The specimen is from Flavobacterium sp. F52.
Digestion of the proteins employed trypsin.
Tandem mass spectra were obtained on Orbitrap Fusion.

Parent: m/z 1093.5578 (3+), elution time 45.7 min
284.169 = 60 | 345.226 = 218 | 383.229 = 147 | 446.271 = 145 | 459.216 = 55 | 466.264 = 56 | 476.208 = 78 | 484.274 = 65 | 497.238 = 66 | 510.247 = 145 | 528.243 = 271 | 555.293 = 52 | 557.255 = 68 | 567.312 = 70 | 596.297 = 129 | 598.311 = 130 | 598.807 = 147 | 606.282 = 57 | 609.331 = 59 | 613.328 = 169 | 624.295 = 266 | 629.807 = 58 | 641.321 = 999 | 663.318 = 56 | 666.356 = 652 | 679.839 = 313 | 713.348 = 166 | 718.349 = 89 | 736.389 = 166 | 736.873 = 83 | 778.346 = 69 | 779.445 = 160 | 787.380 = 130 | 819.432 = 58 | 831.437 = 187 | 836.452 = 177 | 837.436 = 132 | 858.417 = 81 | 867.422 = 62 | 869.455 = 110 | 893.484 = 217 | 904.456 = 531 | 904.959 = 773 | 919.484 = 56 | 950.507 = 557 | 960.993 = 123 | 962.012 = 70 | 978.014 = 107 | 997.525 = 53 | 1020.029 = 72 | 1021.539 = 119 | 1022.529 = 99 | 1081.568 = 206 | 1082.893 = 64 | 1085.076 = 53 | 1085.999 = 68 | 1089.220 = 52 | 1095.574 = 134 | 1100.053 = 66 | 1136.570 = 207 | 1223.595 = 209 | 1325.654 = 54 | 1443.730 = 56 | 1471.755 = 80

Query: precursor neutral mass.
3277.652 Da, obtained as 3 × (m/z − 1.00728).

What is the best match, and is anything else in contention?
NLGQDIPVLMNYLPSVVTTSDAGGGIGYTGIR
Reliability: very high
Not ruled out: -

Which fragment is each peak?
y3	345.23
y4	446.27
y5	609.33
y6	666.36
y7	779.45
y8	836.45
y9	893.48
y10	950.51
y11	1021.54
y12	1136.57
y13	1223.60
y15(2+)	713.35
y19(2+)	904.46
y20(2+)	960.99
b5	528.24
b6	641.32
b8	837.44
b10	1081.57
b13	1471.76
b6-NH3	624.30
b8-H2O	819.43
a6	613.33
PSVV internal	383.23
PSVVT internal	484.27
PVLMN internal	555.29
y19(2+) M+1	904.96

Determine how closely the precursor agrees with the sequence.
Theoretical m/z = 1093.5624, thus error = -4.2 ppm.

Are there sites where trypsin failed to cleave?
The peptide contains none.